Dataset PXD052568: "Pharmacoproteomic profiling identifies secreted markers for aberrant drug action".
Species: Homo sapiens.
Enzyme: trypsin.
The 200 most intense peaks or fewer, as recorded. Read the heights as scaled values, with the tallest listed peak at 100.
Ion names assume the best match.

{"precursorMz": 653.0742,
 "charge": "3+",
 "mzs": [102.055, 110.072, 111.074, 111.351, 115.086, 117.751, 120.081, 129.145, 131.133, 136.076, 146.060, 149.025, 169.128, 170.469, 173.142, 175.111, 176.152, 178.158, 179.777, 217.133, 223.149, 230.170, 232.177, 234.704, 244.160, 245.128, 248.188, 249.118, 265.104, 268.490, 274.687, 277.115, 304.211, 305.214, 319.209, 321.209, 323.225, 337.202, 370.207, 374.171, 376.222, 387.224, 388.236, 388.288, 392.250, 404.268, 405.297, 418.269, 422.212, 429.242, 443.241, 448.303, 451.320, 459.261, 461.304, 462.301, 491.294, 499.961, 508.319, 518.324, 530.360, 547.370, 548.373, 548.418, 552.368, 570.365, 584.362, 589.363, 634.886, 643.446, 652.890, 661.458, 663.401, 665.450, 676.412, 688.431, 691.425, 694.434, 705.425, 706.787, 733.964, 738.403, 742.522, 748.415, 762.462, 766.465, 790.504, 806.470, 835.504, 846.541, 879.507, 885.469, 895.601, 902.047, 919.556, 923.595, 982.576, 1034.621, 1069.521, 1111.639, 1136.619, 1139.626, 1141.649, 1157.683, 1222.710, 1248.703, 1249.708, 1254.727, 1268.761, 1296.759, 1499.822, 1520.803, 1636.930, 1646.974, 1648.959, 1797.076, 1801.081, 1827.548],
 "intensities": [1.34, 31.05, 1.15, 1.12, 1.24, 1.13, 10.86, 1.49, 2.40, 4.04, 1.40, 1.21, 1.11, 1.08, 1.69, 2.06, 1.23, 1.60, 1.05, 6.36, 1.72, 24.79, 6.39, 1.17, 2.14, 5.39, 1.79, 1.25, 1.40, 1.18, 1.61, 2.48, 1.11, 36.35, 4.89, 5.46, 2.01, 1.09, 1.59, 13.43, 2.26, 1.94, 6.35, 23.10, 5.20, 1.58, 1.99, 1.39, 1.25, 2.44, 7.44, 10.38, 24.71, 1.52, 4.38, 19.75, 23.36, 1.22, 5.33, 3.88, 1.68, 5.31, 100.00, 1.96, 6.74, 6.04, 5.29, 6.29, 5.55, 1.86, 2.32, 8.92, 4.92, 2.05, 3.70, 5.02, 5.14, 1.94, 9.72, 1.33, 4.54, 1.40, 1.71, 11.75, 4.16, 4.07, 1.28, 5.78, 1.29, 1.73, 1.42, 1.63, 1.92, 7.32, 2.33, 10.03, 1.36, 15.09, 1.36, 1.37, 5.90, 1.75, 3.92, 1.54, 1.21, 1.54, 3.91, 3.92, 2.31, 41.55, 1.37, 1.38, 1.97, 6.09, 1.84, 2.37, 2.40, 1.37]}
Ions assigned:
y(1) +K[TMTpro] 451.320
y(2) +P 548.373
y(2) 2+ 274.687
y(3) +I 661.458
y(4) +E 790.504
y(6) +PF 1034.621
y(7) 2+ +K[TMTpro] 733.964
b(1) +[TMTpro]-W 491.294
b(2) +K[TMTpro] 923.595
b(2) 2+ 462.301
b(4) 2+ +PF 584.362
b(5) +E 1296.759
b(6) 2+ +I 705.425
y(2)-H2O 530.360
y(3)-H2O 643.446
y(5)-H2O 919.556
a(2) 895.601
a(5) 1268.761
int. PF-CO 217.133
int. PF 245.128
int. PFE 374.171
int. K[TMTpro]PFE 806.470
imm(E) 102.055
imm(F) 120.081
intact tag 305.214
reporter ion 129.145
reporter ion 131.133
Likeliest peptide: [TMTpro]-WK[TMTpro]PFEIPK[TMTpro] (prob. 0.99)
Mods: a TMTpro tag on the N-terminus, a TMTpro tag on K2 and a TMTpro tag on K8
Elemental formula: C77[13C]21H152N14[15N]6O20
Explained intensity: 52%
Backbone bonds with an ion: 6 of 7
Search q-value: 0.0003
Source protein: Homogentisate 1,2-dioxygenase (HGD, Q93099)
Residues: 97-104
Organism: Homo sapiens
Neutral mass: 1956.201 Da
Residues the ladder does not order: P3-F4